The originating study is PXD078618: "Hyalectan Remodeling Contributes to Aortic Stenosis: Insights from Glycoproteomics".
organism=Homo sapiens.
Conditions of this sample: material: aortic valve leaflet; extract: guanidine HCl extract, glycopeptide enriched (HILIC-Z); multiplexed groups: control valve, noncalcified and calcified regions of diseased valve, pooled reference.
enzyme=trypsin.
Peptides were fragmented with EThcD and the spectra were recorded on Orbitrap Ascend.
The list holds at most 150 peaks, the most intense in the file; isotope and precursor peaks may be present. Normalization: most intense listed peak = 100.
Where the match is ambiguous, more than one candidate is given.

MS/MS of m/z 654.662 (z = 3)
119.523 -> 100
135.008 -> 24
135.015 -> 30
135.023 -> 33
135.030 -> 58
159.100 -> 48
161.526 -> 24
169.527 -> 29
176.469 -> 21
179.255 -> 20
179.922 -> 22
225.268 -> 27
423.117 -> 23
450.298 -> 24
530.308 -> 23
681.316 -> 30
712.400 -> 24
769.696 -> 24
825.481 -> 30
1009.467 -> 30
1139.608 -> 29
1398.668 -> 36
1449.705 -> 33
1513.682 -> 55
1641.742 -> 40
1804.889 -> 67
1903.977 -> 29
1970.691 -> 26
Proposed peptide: (tmtpro)-AGDFLEANYM(ox)NLQR
Match confidence: 99%
Modifications: a TMTpro tag on the N-terminus and oxidation on M10 | Protein's organism: Homo sapiens | Observed mass: 1960.964 Da
Ions assigned: 530.308 y4, 159.100 z1 +R, 1009.467 z8, 1398.668 z11 +FLE, 1513.682 z12 +D, 450.298 c2 +(tmtpro)-AG, 712.400 c4 +DF, 825.481 c5 +L, 1139.608 c8 +EAN, 1449.705 c10 +YM(ox), 1804.889 c13 +NLQ